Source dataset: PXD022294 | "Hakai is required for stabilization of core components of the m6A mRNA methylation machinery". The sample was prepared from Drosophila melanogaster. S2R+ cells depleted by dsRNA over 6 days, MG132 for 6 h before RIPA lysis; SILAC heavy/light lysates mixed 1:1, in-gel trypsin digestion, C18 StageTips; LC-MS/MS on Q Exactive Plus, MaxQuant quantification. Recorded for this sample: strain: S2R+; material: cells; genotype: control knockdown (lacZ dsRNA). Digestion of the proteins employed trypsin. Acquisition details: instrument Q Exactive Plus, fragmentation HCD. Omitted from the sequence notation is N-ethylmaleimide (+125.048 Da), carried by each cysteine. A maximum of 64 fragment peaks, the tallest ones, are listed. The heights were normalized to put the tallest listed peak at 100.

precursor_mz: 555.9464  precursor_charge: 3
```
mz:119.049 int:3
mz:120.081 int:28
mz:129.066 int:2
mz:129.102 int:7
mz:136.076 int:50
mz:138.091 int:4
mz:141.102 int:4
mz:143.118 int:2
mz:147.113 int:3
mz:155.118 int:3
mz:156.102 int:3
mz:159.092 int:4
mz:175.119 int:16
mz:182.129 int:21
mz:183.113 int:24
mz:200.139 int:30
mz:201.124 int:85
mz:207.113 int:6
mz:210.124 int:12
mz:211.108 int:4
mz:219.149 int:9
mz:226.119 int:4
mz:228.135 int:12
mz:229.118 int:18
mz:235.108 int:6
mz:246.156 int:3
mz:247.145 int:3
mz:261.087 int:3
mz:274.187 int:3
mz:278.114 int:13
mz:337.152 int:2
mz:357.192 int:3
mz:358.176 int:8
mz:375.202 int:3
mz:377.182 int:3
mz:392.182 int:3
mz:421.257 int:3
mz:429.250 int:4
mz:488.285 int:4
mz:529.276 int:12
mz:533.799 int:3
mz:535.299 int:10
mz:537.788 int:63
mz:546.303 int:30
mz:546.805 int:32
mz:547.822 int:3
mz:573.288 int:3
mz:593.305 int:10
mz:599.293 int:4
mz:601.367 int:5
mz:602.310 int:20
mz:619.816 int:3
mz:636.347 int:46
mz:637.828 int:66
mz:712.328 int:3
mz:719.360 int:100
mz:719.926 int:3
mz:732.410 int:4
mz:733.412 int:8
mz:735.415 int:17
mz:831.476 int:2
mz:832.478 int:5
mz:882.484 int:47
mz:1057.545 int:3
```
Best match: DLYAEPQLEEFRR - 0.90
Mods: none
Molecular formula: C74H112N20O24
Monoisotopic mass: 1664.8158 Da
Precursor error: +0.9 ppm
Matched intensity: 54%
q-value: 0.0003
From protein: Autophagy-related protein 2 (Atg2, Q9VZX7)
Protein's organism: Drosophila melanogaster
Fragment matches: {"120.081": "Imm-F", "136.076": "Imm-Y", "175.119": "y1", "201.124": "a2", "207.113": "int(YA-CO)", "211.108": "b2-H2O", "226.119": "int(PQ)", "229.118": "b2", "235.108": "int(YA)", "392.182": "b3", "529.276": "y8-NH3(2+)", "537.788": "y8(2+)", "593.305": "y9-H2O(2+)", "602.310": "y9(2+)", "637.828": "y10(2+)", "719.360": "y11(2+)", "1057.545": "y8-NH3"}